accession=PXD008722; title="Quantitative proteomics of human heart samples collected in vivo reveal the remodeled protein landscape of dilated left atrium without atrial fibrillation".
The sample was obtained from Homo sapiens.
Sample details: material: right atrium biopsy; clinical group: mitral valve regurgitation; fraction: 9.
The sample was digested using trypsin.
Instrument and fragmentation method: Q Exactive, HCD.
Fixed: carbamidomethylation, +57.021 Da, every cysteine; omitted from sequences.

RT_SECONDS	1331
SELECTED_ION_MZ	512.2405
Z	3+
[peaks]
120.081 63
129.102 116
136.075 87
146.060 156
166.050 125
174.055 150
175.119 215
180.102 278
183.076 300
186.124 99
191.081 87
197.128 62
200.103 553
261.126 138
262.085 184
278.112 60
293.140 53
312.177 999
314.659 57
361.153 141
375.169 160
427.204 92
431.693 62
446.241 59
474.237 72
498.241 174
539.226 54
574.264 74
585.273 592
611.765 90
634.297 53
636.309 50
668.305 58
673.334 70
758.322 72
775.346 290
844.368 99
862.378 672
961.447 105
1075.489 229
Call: AQIM(ox)NVSW(kyn)SADHR, probability 90%
Monoisotopic mass: 1533.6994 Da | Mass error: +0.2 ppm | Share of listed intensity explained: 79% | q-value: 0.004 | Protein: Lipoamide acyltransferase component of branched-chain alpha-keto acid dehydrogenase complex, mitochondrial (DBT, P11182) | Taxon: Homo sapiens | Stretches of unproven order: A1-Q2
Fragment annotation:
mz,ion
175.119,y1+
312.177,y2+
427.204,y3+
498.241,y4+
585.273,y5+
293.140,y5++
775.346,y6+
862.378,y7+
431.693,y7++
961.447,y8+
1075.489,y9+
611.765,y10++
668.305,y11++
200.103,b2+
574.264,b5+
673.334,b6+
758.322,y6-NH3+
844.368,y7-H2O+
636.309,y11-CH4SO++
183.076,b2-NH3+
261.126,IM(ox) internal
262.085,M(ox)N internal
278.112,SW(kyn) internal
361.153,M(ox)NV internal
375.169,IM(ox)N internal
474.237,IM(ox)NV internal